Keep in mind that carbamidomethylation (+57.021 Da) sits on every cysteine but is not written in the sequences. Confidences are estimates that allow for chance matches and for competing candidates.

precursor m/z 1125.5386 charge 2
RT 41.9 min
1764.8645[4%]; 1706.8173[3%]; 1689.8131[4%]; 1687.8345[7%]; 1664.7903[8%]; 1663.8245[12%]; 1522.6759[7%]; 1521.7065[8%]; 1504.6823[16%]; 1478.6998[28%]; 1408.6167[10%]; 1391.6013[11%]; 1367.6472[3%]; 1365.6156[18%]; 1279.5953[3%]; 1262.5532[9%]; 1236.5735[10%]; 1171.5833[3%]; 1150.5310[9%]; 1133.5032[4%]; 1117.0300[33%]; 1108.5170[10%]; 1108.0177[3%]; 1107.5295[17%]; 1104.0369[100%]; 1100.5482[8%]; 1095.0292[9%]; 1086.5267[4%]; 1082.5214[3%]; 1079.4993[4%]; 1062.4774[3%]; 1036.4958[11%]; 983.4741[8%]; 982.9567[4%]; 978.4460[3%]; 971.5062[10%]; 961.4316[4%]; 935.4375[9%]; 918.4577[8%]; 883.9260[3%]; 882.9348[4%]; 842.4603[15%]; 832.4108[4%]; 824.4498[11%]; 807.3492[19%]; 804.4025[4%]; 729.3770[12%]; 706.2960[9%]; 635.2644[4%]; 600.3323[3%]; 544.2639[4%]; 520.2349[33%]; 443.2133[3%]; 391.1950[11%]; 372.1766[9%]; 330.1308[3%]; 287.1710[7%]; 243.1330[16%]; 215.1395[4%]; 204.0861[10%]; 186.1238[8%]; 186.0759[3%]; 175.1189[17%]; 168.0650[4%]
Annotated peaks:
y1 175.1189
y3 391.1950
y4 520.2349
y5 635.2644
y6 706.2960
y7 807.3492
y8 978.4460
y9 1079.4993
y10 1150.5310
y12 1408.6167
y13 1521.7065
y15 1706.8173
b2 243.1330
b3 372.1766
b4 443.2133
b5 544.2639
b7 729.3770
b8 842.4603
b9 971.5062
b10 1100.5482
b11 1171.5833
y8-NH3 961.4316
y9-NH3 1062.4774
y10-NH3 1133.5032
y11-NH3 1262.5532
y12-NH3 1391.6013
y13-NH3 1504.6823
y15-NH3 1689.8131
b8-H2O 824.4498
b10-H2O 1082.5214
a2 215.1395
precursor-NH3 2+ 1117.0300
int. GK 186.1238
int. TGK 287.1710
int. EEA 330.1308
Potential peptides:
1. LEEATGKLEEATK(carb)TADESER (probable)
PTMs: carbamylation on K13
Monoisotopic mass: 2249.0659 Da
Precursor error: -1.5 ppm
Source protein: Tropomyosin (DPMN_114642, A0A9D4QRY0)
Protein positions: 106-125
Species: Dreissena polymorpha
Precursor neutral mass: 2249.063 Da
Residues whose order the peaks leave open: L1-E2, G6-K7, S18-E19

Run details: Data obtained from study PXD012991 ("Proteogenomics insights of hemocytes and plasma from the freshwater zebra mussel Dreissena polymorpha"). organism=Dreissena polymorpha. The sample was digested using trypsin. Analysis was carried out on Q Exactive.